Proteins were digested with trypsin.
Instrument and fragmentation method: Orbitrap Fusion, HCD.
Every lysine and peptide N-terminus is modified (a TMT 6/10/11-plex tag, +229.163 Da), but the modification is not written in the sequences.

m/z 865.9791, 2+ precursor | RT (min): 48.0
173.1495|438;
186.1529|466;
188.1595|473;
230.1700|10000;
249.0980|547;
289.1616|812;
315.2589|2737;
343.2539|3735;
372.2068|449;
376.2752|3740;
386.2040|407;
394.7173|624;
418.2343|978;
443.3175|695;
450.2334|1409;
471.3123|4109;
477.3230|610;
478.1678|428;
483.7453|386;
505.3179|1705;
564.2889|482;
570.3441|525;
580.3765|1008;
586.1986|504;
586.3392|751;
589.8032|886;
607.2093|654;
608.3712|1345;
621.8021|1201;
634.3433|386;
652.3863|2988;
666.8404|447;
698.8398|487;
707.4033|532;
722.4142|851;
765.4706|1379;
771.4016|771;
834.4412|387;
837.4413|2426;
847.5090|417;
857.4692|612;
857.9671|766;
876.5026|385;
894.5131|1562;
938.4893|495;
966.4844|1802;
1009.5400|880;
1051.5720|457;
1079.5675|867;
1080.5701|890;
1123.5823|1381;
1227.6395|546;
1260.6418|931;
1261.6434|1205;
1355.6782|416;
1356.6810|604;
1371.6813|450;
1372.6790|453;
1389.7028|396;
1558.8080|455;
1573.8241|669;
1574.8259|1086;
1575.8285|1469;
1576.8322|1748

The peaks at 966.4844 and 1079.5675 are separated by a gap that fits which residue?
The gap is 113.0831, which matches leucine or isoleucine (L/I), residue mass 113.0841.

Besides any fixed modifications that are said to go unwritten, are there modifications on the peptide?
No reportable modification.

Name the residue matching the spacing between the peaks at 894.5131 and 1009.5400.
It works out to 115.0269, which fits aspartate (D) (residue mass 115.0269).

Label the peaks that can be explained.
376.2752 is y1; 505.3179 is y2; 652.3863 is y3; 765.4706 is y4; 894.5131 is y5; 1009.5400 is y6; 1123.5823 is y7; 1260.6418 is y8; 343.2539 is b1; 471.3123 is b2; 608.3712 is b3; 722.4142 is b4; 837.4413 is b5; 966.4844 is b6; 483.7453 is b6 2+; 1079.5675 is b7; 1355.6782 is b9; 876.5026 is y5-H2O; 1371.6813 is y9-NH3; 315.2589 is a1; 443.3175 is a2; 580.3765 is a3; 938.4893 is a6; 1051.5720 is a7; 857.4692 is prec-NH3 2+; 230.1700 is cleaved tag; 857.9671 is prec-NH3 2+ M+1; 1080.5701 is b7 M+1; 1261.6434 is y8 M+1; 1356.6810 is b9 M+1; 1372.6790 is y9-NH3 M+1

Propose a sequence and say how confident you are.
* IQHNDEIFEK: 99%

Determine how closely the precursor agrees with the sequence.
That is an error of +1.8 ppm, since the calculated m/z is 865.9775.